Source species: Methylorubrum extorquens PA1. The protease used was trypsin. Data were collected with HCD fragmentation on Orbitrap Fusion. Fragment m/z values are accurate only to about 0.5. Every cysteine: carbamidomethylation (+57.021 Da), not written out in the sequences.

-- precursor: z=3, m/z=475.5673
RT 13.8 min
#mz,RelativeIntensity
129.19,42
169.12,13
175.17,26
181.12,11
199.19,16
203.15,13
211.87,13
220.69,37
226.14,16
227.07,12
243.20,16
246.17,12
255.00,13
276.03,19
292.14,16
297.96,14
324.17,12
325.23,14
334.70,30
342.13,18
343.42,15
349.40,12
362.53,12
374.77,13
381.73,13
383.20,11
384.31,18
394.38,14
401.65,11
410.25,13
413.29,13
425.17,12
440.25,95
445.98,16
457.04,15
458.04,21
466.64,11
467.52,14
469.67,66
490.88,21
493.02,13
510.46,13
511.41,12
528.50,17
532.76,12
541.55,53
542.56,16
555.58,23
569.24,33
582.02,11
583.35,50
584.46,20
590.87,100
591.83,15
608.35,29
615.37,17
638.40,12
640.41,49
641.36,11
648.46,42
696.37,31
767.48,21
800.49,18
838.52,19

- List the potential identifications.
  EDAERIAAEGHAR
Confidence in the match: 0.99

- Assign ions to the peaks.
    175.17 y1
  220.69 y4++
  246.17 y2
  383.20 y3
  440.25 y4
  469.67 p-H2O+++
  490.88 y9++
  555.58 y10++
  569.24 y5
  583.35 b5-H2O
  584.46 b5-H2O M+1
  640.41 y6
  641.36 y6 M+1
  648.46 y12++